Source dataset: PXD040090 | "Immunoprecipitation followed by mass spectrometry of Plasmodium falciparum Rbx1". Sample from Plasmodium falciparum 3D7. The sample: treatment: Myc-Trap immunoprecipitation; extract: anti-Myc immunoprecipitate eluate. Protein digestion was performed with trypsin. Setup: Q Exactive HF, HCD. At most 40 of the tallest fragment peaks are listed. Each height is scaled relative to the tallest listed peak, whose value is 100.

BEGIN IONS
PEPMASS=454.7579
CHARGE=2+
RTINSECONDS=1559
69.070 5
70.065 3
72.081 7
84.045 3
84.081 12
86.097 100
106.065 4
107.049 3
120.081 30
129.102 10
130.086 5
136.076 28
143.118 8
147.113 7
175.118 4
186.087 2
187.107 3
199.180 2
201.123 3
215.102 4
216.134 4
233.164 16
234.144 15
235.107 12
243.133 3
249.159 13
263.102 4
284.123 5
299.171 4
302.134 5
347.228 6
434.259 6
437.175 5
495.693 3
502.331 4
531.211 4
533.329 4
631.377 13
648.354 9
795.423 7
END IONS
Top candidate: IFDVSLSK [confident]
Modified residues: none; Theoretical neutral mass: 907.5015 Da; Intensity explained: 71%; Bond coverage: 7 of 7; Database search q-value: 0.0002; From protein: Protein transport protein SEC13 (PF3D7_1230700, Q8I5B3); Position in protein: 38-45; Taxon: Plasmodium falciparum; Measured neutral mass: 907.501 Da; Order taken from the database: none
Peaks accounted for: y1+ = 147.11, y2+ = 234.14, y3+ = 347.23, y4+ = 434.26, y5+ = 533.33, y6+ = 648.35, y7+ = 795.42, y1-H2O+ = 129.10, y1-NH3+ = 130.09, y2-H2O+ = 216.13, a2+ = 233.16, internal-VS = 187.11, internal-SL = 201.12, internal-DV = 215.10, internal-FD-CO = 235.11, internal-FD = 263.10, internal-DVS-H2O = 284.12, internal-DVS = 302.13, imm(V) = 72.08, imm(K-NH3) = 84.08, imm(L/I) = 86.10, imm(F) = 120.08